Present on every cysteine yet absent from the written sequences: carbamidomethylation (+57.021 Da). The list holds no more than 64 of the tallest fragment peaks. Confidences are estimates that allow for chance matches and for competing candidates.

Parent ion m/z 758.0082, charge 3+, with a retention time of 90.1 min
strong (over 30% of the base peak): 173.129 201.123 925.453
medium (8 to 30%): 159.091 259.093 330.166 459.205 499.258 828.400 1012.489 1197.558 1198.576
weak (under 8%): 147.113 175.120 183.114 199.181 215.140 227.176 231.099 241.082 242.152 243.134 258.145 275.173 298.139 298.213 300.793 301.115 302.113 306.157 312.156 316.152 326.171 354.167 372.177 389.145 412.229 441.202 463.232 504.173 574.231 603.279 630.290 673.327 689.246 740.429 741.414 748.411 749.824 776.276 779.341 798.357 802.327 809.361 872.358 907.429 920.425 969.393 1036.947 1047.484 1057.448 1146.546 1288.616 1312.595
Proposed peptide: SIEELSDWDGQSPPTMSHQK, 0.99
PTMs: none
Elemental formula: C96H146N26O36S
Precursor mass error: -3.8 ppm
Cleavages seen: 12 of 19
Measured neutral mass: 2271.003 Da
Stretches of unproven order: S1-I2, L5-W8, G10-Q11, P14-M16
Peak assignments: 147.11 y1, 159.09 W immonium, 173.13 a2, 183.11 b2-H2O, 201.12 b2, 215.14 IE-CO internal, 231.10 EE-CO internal, 241.08 EE-H2O internal, 243.13 IE internal, 258.15 y2-NH3, 259.09 EE internal, 275.17 y2, 298.14 LSD-H2O internal, 301.12 DGQ internal, 302.11 DW internal, 312.16 b3-H2O, 316.15 LSD internal, 330.17 b3, 354.17 IEE-H2O internal, 372.18 IEE internal, 389.15 SDW internal, 412.23 y3, 441.20 b4-H2O, 459.21 b4, 463.23 y8++, 499.26 y4, 504.17 SDWD internal, 798.36 y14-H2O++, 828.40 y7, 925.45 y8, 1012.49 y9, 1057.45 b9-H2O, 1197.56 y11, 1312.60 y12

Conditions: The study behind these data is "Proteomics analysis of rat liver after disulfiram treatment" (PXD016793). Sample source (organism): Rattus norvegicus. Sample conditions: strain: Sprague-Dawley; material: liver; treatment: none (standard diet alone); dose: 0 mg/kg body weight; medium: standard diet; time: 12 weeks. Digestion protease: trypsin. These are HCD spectra acquired on Q Exactive.